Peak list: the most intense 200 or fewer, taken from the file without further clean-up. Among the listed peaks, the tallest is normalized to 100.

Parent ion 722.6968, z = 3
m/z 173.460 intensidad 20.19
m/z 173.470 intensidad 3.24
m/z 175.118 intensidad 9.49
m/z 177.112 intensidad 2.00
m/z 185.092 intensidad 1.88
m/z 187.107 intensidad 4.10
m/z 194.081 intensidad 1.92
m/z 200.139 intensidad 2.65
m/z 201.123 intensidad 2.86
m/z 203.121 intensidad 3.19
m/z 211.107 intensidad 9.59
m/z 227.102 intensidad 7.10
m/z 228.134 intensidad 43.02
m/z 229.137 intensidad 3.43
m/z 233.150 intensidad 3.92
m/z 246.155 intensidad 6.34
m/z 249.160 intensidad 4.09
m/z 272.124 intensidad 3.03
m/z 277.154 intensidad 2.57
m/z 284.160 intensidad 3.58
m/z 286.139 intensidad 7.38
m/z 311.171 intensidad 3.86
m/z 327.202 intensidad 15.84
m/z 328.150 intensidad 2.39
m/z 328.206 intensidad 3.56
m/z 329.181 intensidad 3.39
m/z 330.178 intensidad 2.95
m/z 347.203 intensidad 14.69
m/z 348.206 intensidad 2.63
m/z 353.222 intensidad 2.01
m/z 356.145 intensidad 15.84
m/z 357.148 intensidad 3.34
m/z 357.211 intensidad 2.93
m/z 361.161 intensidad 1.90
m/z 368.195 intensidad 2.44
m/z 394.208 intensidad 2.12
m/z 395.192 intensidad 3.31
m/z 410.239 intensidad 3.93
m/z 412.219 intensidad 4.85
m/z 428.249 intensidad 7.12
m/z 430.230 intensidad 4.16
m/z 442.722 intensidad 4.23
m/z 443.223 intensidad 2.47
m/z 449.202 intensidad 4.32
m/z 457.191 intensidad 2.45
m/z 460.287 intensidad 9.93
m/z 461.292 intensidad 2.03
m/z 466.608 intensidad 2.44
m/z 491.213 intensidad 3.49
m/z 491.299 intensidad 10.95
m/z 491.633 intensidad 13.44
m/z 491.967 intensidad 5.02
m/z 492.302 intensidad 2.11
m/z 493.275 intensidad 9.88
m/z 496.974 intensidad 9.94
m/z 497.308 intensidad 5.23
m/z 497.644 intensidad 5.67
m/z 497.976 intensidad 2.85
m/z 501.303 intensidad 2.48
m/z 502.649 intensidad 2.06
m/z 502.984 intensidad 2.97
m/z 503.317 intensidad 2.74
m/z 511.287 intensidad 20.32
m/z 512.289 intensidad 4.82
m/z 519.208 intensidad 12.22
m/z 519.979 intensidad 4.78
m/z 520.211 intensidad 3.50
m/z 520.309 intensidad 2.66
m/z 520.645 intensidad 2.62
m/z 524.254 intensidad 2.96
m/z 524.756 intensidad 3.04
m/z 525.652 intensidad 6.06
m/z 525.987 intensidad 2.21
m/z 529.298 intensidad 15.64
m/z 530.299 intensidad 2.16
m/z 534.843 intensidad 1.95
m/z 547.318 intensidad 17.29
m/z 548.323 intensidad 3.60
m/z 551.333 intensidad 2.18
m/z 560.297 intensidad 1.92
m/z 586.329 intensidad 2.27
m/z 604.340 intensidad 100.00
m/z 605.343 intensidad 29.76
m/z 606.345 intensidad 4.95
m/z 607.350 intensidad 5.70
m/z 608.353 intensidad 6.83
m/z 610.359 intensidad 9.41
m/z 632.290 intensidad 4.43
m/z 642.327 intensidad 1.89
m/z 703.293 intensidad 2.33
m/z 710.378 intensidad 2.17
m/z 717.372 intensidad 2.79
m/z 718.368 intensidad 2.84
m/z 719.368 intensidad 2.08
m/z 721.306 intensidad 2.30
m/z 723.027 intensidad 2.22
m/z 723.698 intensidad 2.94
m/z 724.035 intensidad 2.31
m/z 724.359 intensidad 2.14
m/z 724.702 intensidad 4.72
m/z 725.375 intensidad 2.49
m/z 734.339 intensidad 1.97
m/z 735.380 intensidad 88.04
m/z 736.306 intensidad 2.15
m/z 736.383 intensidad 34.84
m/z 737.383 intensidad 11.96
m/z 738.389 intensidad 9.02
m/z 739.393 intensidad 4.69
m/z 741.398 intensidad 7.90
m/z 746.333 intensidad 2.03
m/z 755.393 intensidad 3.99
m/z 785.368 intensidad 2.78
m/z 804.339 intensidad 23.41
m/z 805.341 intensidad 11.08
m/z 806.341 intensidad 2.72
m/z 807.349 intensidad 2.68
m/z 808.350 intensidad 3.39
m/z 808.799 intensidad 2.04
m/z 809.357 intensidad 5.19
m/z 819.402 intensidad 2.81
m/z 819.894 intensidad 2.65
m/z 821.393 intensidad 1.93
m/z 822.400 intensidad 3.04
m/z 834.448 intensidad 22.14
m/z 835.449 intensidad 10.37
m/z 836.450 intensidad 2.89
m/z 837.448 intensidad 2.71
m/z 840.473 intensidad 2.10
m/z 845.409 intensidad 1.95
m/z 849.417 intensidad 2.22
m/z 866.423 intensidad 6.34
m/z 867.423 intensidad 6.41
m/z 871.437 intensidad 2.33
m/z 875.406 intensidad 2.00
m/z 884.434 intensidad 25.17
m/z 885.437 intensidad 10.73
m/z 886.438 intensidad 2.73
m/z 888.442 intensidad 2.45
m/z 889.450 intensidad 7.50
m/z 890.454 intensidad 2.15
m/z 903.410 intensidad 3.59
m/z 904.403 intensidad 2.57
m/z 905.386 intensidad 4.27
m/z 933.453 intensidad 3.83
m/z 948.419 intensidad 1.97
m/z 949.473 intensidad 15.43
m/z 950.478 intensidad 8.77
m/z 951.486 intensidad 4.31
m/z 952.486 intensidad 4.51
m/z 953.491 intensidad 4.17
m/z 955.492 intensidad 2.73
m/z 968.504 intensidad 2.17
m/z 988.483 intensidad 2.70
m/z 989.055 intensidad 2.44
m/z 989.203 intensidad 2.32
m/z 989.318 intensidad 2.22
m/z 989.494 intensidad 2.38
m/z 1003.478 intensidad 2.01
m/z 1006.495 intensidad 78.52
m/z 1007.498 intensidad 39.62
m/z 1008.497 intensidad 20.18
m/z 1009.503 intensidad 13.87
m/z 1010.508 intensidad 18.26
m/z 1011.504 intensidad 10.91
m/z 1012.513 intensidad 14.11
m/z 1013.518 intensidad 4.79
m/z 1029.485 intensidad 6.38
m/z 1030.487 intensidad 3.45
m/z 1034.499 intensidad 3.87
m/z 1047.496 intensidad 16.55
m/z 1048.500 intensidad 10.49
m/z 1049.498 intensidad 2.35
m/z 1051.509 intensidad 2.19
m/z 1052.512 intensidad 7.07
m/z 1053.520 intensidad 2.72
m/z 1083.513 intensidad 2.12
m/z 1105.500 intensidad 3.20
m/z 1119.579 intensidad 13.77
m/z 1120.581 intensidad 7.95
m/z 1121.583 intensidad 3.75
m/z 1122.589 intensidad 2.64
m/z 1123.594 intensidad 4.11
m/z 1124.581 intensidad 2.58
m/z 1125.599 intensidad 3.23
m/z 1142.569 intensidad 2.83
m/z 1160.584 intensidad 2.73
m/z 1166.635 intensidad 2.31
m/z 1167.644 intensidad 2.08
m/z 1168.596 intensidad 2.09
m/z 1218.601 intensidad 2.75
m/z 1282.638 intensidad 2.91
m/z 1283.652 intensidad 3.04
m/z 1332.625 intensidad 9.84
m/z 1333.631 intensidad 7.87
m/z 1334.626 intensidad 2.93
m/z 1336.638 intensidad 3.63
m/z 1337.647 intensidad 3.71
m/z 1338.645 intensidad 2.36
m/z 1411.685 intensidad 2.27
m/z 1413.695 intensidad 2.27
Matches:
  VQVTTPEEYLGDVMGSITAR | 0.99
Modifications: none
Elemental formula: C93H152N24O33S
Precursor error: +0.5 ppm
Bonds covered: 17 of 19
Peak identities:
mz,ion
604.340,y(6)
735.380,y(7)
1006.495,y(10)
228.134,b(2)
1007.498,y(10) isotope
736.383,y(7) isotope
605.343,y(6) isotope
884.434,b(8)
834.448,y(8)
511.287,b(5)-H2O
1008.497,y(10) 2nd isotope
547.318,y(5)
1047.496,b(9)
327.202,b(3)
356.145,PEE internal
529.298,b(5)
949.473,y(9)
347.203,y(3)
1009.503,y(10) 3rd isotope
1119.579,y(11)
519.208,PEEY internal
737.383,y(7) 2nd isotope
885.437,b(8) isotope
1048.500,b(9) isotope
835.449,y(8) isotope
460.287,y(4)
1332.625,b(12)
211.107,b(2)-NH3
175.118,y(1)
738.389,y(7) 3rd isotope
950.478,y(9) isotope
1120.581,y(11) isotope
1333.631,b(12) isotope
286.139,LGD internal
428.249,b(4)
227.102,PE internal
867.423,b(8)-H2O isotope
1029.485,b(9)-H2O
246.155,y(2)
866.423,b(8)-H2O
606.345,y(6) 2nd isotope
512.289,b(5)-H2O isotope
952.486,y(9) 3rd isotope
632.290,PEEYL internal
449.202,YLGD internal
951.486,y(9) 2nd isotope
430.230,QVTT internal
249.160,YL-CO internal
755.393,b(7)
410.239,b(4)-H2O
311.171,QVT-H2O internal
1121.583,y(11) 2nd isotope
548.323,y(5) isotope
328.206,b(3) isotope
520.211,PEEY internal isotope
1030.487,b(9)-H2O isotope
229.137,b(2) isotope
329.181,QVT internal
357.148,PEE internal isotope
1283.652,y(12) isotope
272.124,GDV internal
330.178,y(3)-NH3
1334.626,b(12) 2nd isotope
1282.638,y(12)
836.450,y(8) 2nd isotope
201.123,VT internal
1142.569,b(10)-H2O
717.372,y(7)-H2O
1160.584,b(10)
886.438,b(8) 2nd isotope
837.448,y(8) 3rd isotope
988.483,y(10)-H2O
200.139,a(2)
1122.589,y(11) 3rd isotope
348.206,y(3) isotope
277.154,YL internal
501.303,a(5)
457.191,TPEE internal
368.195,y(7)++
328.150,TPE internal
1049.498,b(9) 2nd isotope
1411.685,y(13)
1413.695,b(13)-H2O
586.329,y(6)-H2O
530.299,b(5) isotope
461.292,y(4) isotope
560.297,y(11)++

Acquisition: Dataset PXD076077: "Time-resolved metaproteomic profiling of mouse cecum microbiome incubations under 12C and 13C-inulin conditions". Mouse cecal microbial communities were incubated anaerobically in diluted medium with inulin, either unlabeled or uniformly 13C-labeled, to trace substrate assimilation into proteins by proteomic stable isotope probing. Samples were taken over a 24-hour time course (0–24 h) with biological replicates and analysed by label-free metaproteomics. Proteins were digested with trypsin. Instrument used: Orbitrap Fusion. Fragmentation used: HCD.